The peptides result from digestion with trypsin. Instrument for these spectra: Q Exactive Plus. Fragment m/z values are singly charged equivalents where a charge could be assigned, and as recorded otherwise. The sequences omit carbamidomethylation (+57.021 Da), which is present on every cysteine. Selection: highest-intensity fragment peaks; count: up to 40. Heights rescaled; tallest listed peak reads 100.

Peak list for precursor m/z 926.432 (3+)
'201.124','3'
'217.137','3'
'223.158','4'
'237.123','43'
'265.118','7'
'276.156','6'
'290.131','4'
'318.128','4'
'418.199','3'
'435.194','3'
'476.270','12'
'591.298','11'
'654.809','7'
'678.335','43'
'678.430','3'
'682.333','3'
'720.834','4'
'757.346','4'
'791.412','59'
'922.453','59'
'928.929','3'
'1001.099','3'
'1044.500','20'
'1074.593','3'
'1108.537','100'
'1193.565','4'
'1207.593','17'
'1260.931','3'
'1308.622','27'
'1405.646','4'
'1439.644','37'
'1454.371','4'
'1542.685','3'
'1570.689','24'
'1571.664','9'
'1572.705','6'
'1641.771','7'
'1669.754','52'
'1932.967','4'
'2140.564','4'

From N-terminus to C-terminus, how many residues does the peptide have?
Residues: 24.

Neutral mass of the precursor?
2776.274 Da; that is (m/z − 1.00728) times 3.

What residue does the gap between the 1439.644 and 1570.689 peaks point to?
They sit 131.045 apart, and that matches methionine (M) (residue mass 131.040).

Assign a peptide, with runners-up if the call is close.
1) TYSTVGLREDADMMVWMISDSIEK (99%)

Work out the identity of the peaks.
276.156 = y2 +EK; 476.270 = y4 +SI; 591.298 = y5 +D; 678.335 = y6 +S; 791.412 = y7 +I; 922.453 = y8 +M; 1108.537 = y9 +W; 1207.593 = y10 +V; 265.118 = b2 +TY; 1193.565 = b11; 1308.622 = b12 +D; 654.809 = b12^2+; 1439.644 = b13 +M; 1570.689 = b14 +M; 1669.754 = b15 +V; 435.194 = b4-H2O; 237.123 = a2; 1542.685 = a14; 1641.771 = a15; 201.124 = int TV; 290.131 = int WM-CO; 318.128 = int WM

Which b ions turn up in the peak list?
b2, b11, b12, b13, b14 and b15.

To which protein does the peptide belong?
Putative chlorite dismutase (NVIE_029620, A0A060HQ41), residues 70 to 93.

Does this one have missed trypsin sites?
1, located after R8.

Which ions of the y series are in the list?
y2, y4, y5, y6, y7, y8, y9 and y10.